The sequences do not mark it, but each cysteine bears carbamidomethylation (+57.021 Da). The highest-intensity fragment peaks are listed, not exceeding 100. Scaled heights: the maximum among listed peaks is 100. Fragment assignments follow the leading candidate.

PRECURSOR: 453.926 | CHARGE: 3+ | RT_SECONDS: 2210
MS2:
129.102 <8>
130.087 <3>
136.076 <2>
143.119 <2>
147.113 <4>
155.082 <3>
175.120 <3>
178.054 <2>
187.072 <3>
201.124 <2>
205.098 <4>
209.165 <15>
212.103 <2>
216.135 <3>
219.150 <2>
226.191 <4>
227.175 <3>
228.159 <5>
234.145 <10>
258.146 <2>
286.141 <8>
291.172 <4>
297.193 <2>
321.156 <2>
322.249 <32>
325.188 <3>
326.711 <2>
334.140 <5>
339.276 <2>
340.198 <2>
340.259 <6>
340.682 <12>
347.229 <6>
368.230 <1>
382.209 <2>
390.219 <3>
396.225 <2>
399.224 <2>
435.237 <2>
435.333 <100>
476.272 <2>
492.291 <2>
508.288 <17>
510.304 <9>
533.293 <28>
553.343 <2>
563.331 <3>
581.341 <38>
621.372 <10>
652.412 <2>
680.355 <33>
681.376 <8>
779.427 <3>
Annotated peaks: 147.113 (y1+ +K); 234.145 (y2+ +S); 347.229 (y3+ +L); 476.272 (y4+ +E); 533.293 (y5+ +G); 680.355 (y6+ +F); 340.682 (y6++); 779.427 (y7+ +V); 390.219 (y7++); 340.198 (b4+); 510.304 (b6+ +LG); 581.341 (b7+ +A); 291.172 (b7++); 129.102 (y1-H2O+); 130.087 (y1-NH3+); 216.135 (y2-H2O+); 258.146 (y5-H2O++); 492.291 (b6-H2O+); 563.331 (b7-H2O+); 553.343 (a7+); 212.103 (internal GPG); 325.188 (internal GPGL); 334.140 (internal FGE); 396.225 (internal PGLGA)
Candidates:
1) KGPGLGAVFGELSK 99%
Chemical formula: C62H102N16O18 | Share of listed intensity explained: 43% | Source protein: Adenylyl cyclase-associated protein (cap, P54654) | Protein positions: 251-264 | Protein's organism: Dictyostelium discoideum | Measured neutral mass: 1358.756 Da | Stretches of unproven order: K1-G4, L5-G6

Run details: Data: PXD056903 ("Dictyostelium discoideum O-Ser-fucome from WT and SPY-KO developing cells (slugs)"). The analysed material came from Dictyostelium discoideum. Conditions of this sample: strain: AX3; genotype: wild type; treatment: immunoprecipitation with anti-O-Ser-fucose antibody; extract: anti-FOS immunoprecipitate. Protease for the digest: trypsin. Spectra from Q Exactive Plus, fragmentation method HCD.